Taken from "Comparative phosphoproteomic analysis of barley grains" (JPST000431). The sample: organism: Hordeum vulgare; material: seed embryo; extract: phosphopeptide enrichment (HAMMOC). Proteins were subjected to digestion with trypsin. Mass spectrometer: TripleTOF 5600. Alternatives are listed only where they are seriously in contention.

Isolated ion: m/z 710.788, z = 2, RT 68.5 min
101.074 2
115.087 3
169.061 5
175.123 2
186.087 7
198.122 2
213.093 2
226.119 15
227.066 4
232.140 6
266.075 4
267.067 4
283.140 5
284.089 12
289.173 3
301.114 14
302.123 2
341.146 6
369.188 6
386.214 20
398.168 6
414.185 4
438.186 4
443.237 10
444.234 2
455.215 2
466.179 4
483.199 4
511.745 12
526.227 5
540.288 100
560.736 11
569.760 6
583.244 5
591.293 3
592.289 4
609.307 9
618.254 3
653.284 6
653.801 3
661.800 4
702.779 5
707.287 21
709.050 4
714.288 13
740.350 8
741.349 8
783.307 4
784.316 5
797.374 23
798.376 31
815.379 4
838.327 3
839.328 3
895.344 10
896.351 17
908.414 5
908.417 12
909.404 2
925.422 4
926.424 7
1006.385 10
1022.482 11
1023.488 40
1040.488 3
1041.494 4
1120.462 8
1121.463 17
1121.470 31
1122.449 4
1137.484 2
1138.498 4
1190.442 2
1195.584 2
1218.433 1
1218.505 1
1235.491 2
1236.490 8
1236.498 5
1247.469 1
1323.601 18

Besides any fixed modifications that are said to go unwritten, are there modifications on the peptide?
Yes, report phosphorylation on S8.

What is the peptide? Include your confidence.
GQDPQGMS(+79.97)PGPGGR 99%

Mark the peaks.
b2-17 (169.061) | b2 (186.087) | int PQ-28 (198.122) | int PQ (226.119) | y2 (232.140) | int PQG (283.140) | b3-17 (284.089) | b3 (301.114) | int QDP (341.146) | y4-17 (369.188) | y4 (386.214) | b4 (398.168) | y5 (443.237) | y11-98^2 (511.745) | b5 (526.227) | y6 (540.288) | y11^2 (560.736) | b6 (583.244) | y7-98 (609.307) | y12^2 (618.254) | precursor-98^2 (661.800) | y7 (707.287) | b7 (714.288) | y8-98 (740.350) | b8-98 (783.307) | y9-98 (797.374) | y8 (838.327) | y9 (895.344) | y10-98 (925.422) | y10-17 (1006.385) | y11-98 (1022.482) | y11 (1120.462) | y12 (1235.491)

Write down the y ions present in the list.
y2, y4, y5, y6, y7, y8, y9, y11 and y12.

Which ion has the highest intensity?
Ion: y6. m/z: 540.288. Corresponds to the last 6 residues (PGPGGR), charge 1+.

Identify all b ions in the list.
b2, b3, b4, b5, b6 and b7.